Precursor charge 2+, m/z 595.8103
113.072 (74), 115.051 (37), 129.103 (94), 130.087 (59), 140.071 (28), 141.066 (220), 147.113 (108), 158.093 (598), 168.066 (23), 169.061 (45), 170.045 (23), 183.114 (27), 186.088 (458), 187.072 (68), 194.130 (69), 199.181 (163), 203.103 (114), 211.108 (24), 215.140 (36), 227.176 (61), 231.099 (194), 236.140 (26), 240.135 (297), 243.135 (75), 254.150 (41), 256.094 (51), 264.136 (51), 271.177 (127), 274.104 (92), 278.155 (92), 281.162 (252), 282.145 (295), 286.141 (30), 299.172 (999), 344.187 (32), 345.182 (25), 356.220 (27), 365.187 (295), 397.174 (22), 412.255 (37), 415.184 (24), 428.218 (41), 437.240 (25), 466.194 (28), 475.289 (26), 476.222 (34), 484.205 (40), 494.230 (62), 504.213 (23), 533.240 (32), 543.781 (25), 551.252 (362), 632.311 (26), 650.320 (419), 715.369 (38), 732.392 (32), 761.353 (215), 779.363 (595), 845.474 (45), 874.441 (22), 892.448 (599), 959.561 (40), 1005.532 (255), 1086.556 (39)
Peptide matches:
1) NALIEVGESMK (confidence 99%)
Modified residues: none; Molecular formula: C50H87N13O18S; Calculated mass: 1189.6013 Da; Precursor error: +4.0 ppm; Protein match: Endophilin-A3 (SH3GL3, Q99963); Location: 112-122; Protein's organism: Homo sapiens; Neutral mass: 1189.606 Da
Marked peaks:
y1-H2O: 129.103
y1-NH3: 130.087
y1: 147.113
a2: 158.093
b2-NH3: 169.061
b2: 186.088
int(GE): 187.072
int(LI-CO): 199.181
int(IE-CO): 215.140
int(LI): 227.176
int(IE): 243.135
int(GES-H2O): 256.094
a3: 271.177
int(GES): 274.104
y2: 278.155
b3-H2O: 281.162
b3-NH3: 282.145
int(EVG): 286.141
b3: 299.172
int(LIE): 356.220
y3: 365.187
b4: 412.255
int(EVGE): 415.184
y4-H2O: 476.222
y4: 494.230
y5-H2O: 533.240
y5: 551.252
y6-H2O: 632.311
y6: 650.320
y7-H2O: 761.353
y7: 779.363
y8-H2O: 874.441
y8: 892.448
y9: 1005.532

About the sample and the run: Source organism: Homo sapiens. Fragmentation technique: HCD.